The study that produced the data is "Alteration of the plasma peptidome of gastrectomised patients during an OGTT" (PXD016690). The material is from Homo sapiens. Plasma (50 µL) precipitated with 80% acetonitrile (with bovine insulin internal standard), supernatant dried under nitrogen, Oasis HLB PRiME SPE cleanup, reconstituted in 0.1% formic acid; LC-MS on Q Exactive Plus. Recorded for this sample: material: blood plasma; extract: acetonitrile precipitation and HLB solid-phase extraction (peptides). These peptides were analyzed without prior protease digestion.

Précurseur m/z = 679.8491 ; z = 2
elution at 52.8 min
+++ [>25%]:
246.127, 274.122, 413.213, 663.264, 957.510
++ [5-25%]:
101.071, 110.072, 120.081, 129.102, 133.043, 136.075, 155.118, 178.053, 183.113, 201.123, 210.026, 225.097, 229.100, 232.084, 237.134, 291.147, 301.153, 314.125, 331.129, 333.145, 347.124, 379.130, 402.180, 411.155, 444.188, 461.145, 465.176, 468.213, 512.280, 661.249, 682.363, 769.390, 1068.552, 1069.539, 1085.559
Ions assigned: 413.213 y4 | 512.280 y5 | 957.510 y9 | 1085.559 y10 | 274.122 b2 | 402.180 b3 | 1068.552 y10-NH3 | 133.043 a1 | 246.127 a2 | 183.113 SL-H2O internal | 201.123 SL internal | 225.097 HS internal | 237.134 VH internal | 101.071 Q immonium | 110.072 H immonium | 120.081 F immonium
Potential peptides: {"C(cam)LQGFQIVHSLG": "fairly high"}
Modifications: carbamidomethylation on C1 | Molecular formula: C60H95N17O17S | Matched intensity: 54% | Bond coverage: 4 of 11 | Source protein: Tubulin beta-1 chain (TUBB1, Q9H4B7) | Residues: 129-140 | Residues the ladder does not order: C1-L2, G4-I7, H9-G12